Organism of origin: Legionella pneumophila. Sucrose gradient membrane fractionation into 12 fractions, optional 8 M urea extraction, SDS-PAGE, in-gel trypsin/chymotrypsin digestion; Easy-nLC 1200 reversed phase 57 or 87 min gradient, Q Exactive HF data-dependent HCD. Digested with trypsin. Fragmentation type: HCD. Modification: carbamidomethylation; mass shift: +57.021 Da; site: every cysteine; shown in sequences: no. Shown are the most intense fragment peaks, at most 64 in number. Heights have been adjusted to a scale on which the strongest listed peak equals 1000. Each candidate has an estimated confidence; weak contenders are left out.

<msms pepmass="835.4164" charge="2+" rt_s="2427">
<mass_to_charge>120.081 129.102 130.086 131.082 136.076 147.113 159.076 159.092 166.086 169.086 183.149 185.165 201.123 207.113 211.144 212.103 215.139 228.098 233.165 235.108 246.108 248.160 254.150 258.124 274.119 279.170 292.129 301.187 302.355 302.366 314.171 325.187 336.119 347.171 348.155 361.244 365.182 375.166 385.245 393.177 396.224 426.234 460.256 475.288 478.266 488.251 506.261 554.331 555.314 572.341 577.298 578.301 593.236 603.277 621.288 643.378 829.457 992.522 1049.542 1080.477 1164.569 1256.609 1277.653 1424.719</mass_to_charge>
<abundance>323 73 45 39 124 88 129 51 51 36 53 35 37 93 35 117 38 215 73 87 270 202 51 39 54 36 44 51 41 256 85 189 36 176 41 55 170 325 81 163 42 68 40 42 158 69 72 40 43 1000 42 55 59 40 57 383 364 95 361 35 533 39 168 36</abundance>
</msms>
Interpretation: TGSFIDGYWAPNITK
Match confidence: almost certain
Close rivals: none found
PTMs: none
Explained intensity: 83%
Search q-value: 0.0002
Neutral mass: 1668.818 Da
Termini: one end was not made by the enzyme
Peak annotations:
ion	m/z
imm F	120.081
y(1)-H2O	129.102
y(1)-NH3	130.086
a(2)	131.082
imm Y	136.076
y(1)	147.113
b(2)	159.076
imm W	159.092
internal SF-CO	207.113
internal PN	212.103
internal IT	215.139
b(3)-H2O	228.098
internal SF	235.108
b(3)	246.108
y(2)	248.160
internal WA	258.124
internal GSF-H2O	274.119
internal GSF	292.129
internal PNI	325.187
internal DGY	336.119
y(3)	361.244
a(4)	365.182
b(4)-H2O	375.166
b(4)	393.177
internal APNI	396.224
internal PNIT	426.234
y(4)	475.288
a(5)	478.266
b(5)-H2O	488.251
b(5)	506.261
y(5)-H2O	554.331
y(5)-NH3	555.314
y(5)	572.341
b(6)-H2O	603.277
b(6)	621.288
y(6)	643.378
y(7)	829.457
y(8)	992.522
y(9)	1049.542
b(10)-H2O	1080.477
y(10)	1164.569
y(11)	1277.653
y(12)	1424.719